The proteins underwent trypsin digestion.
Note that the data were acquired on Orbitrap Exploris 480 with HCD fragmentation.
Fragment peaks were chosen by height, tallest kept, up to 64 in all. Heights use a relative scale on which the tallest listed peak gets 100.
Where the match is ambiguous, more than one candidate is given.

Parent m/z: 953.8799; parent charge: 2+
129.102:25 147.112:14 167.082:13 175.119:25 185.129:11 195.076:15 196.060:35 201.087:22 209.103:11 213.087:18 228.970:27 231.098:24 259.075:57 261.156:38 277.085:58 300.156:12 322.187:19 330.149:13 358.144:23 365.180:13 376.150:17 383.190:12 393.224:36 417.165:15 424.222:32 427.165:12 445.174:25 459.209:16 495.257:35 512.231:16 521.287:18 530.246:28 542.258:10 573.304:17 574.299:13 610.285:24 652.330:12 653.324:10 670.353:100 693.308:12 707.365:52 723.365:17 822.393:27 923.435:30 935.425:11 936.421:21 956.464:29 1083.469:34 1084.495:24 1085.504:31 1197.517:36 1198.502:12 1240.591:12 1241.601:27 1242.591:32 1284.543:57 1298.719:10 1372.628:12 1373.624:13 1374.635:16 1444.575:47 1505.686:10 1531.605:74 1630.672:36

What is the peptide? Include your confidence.
EM(ox)VSC(cam)SNC(cam)TDWQAFR
Assignment confidence: high

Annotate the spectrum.
175.119 -> y1; 213.087 -> b2-CH4SO; 259.075 -> b2-H2O; 277.085 -> b2; 322.187 -> y2; 358.144 -> b3-H2O; 376.150 -> b3; 393.224 -> y3; 445.174 -> b4-H2O; 521.287 -> y4; 707.365 -> y5; 822.393 -> y6; 923.435 -> y7; 1083.469 -> y8; 1197.517 -> y9; 1284.543 -> y10; 1444.575 -> y11; 1531.605 -> y12; 1630.672 -> y13

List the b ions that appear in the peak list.
b2 and b3.

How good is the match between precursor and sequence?
Computed m/z 953.8795, giving +0.4 ppm error.

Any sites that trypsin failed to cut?
None were missed.